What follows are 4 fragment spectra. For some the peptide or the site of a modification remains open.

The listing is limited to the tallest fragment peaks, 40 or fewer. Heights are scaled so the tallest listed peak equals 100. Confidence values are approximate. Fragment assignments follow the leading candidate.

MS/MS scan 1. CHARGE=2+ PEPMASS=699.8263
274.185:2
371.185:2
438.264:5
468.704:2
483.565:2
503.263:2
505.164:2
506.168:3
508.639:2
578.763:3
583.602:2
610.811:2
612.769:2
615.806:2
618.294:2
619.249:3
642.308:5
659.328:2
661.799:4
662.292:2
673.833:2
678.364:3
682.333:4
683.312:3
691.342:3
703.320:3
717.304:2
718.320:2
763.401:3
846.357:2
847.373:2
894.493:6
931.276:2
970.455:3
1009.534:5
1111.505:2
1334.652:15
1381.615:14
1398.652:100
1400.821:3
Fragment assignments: 438.264 is y3, 682.333 is y5, 894.493 is y7, 1009.534 is y8, 505.164 is b4, 717.304 is b6, 846.357 is b7, 763.401 is y6-H2O
Top candidate: NM[Oxidation]QDLVEDYKK
Match confidence: 0.90
Modifications: oxidation on M2; Cleavages seen: 5 of 10

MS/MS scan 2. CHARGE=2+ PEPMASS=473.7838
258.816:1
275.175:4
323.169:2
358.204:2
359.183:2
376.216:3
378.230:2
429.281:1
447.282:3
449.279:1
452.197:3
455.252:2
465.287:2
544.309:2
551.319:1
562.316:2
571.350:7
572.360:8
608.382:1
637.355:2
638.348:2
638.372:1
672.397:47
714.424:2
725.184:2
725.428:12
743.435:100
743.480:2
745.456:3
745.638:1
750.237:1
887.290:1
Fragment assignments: no assignments
Top candidate: unknown

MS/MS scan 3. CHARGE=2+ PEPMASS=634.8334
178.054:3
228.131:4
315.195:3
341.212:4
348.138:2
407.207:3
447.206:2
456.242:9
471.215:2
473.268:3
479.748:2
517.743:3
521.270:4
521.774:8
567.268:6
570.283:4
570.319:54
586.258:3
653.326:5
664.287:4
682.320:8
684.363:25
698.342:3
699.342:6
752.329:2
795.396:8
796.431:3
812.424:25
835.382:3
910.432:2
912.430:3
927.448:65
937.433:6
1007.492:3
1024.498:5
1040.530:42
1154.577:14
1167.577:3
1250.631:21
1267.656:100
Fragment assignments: no assignments
Top candidate: unknown

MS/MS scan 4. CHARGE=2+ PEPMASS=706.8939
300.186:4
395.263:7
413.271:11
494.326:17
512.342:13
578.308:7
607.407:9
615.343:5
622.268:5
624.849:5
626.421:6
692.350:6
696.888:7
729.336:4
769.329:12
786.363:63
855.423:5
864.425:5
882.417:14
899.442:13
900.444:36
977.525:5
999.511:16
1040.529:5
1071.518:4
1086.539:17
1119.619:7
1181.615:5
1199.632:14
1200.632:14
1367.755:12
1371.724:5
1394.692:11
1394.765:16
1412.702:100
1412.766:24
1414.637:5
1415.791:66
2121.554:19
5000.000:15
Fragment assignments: no assignments
Top candidate: no peptide assigned

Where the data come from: Sample from Homo sapiens. The proteins were cleaved with trypsin. Acquired on timsTOF Pro with CID.